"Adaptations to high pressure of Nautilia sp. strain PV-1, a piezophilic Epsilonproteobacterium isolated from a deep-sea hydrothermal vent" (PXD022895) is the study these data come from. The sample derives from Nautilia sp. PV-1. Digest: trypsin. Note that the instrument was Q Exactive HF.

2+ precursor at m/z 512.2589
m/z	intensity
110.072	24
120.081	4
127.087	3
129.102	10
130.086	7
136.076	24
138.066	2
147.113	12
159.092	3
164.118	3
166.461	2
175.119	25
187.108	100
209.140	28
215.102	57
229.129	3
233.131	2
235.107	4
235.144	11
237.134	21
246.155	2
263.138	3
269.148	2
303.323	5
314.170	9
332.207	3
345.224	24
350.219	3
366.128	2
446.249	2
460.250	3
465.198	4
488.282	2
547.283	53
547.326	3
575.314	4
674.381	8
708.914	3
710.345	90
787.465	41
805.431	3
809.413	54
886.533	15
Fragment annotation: 187.108 -> a2+ | 710.345 -> y6+ | 215.102 -> b2+ | 809.413 -> y7+ | 547.283 -> y5+ | 175.119 -> y1+ | 136.076 -> imm Y | 345.224 -> y3+ | 235.144 -> int. VY-CO | 314.170 -> b3+ | 465.198 -> int. VYSD | 229.129 -> y2-NH3+ | 263.138 -> int. VY | 460.250 -> y4+ | 246.155 -> y2+ | 366.128 -> int. YSD
Suggested sequence: DVVYSDVAR 99%
Mods: none | Monoisotopic mass: 1022.5033 Da | Share of listed intensity explained: 68% | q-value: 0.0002 | From protein: Chaperonin GroEL (groEL, B9L698) | Residues whose order the peaks leave open: D1-V2